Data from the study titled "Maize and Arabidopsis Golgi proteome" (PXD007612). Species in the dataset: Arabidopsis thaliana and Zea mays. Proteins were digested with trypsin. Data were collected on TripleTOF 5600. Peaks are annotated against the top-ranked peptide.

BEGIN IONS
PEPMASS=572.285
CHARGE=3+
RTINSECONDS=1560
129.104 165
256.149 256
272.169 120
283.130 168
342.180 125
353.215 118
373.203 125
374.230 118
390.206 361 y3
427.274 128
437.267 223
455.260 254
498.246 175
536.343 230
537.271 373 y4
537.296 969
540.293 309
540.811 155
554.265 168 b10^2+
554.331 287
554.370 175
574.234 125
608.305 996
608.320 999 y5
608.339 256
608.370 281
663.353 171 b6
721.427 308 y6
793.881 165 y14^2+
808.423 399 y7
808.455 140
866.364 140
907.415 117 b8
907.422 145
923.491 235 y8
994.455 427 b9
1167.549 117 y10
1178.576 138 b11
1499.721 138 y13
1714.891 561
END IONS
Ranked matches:
1. KSGKFDEDSLAFQSR - firm, 99%
Modified residues: none
Chemical formula: C74H115N21O26
Matched intensity: 38%
Backbone bonds with an ion: 10 of 14